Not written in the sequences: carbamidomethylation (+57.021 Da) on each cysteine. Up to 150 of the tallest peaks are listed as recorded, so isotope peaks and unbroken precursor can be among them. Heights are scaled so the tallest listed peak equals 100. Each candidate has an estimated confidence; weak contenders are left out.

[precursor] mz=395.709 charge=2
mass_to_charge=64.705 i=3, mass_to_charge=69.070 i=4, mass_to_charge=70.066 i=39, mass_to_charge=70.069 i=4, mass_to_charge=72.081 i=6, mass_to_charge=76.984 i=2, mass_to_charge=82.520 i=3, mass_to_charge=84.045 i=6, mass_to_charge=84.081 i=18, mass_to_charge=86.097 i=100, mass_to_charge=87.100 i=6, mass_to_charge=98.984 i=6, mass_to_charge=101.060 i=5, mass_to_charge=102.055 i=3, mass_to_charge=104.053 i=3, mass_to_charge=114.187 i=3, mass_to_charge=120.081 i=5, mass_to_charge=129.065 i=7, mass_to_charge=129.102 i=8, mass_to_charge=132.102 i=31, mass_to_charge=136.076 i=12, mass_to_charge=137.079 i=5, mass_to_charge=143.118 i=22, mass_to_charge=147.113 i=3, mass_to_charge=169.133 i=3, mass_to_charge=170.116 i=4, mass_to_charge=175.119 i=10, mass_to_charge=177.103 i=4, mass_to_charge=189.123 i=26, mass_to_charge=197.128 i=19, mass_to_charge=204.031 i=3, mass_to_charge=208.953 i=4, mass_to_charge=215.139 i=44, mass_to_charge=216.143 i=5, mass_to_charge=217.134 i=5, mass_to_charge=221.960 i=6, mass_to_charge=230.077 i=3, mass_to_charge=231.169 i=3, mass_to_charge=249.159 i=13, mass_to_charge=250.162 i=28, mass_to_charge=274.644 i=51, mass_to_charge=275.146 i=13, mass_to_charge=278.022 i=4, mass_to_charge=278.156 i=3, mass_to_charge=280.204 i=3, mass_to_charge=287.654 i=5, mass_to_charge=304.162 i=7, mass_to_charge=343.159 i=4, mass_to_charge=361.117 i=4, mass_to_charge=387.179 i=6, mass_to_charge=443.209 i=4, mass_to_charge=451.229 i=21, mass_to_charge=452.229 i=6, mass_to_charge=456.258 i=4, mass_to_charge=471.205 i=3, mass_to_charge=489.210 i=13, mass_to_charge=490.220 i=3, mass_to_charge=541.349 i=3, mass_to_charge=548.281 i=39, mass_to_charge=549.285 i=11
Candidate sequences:
- KMNDIGL | 90%
Theoretical neutral mass: 789.4055 Da; Share of listed intensity explained: 30%; Cleavages seen: 3 of 6; Species: Bacillus atrophaeus; Order not fixed by the main ion series: K1-D4
Fragment assignments:
86.097: immonium L/I
132.102: y1
189.123: y2
84.081: immonium K-NH3
489.210: b4
87.100: immonium L/I isotope
343.159: internal NDI
361.117: internal MND
104.053: immonium M
471.205: b4-H2O

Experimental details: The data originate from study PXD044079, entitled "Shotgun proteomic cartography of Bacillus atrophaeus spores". Source species: Bacillus atrophaeus ATCC 9372. Conditions of this sample: strain: ATCC 9372; material: spores; extract: SDS-PAGE single band, trypsin digest. Proteolysis: trypsin. For these measurements the instrument was Q Exactive HF.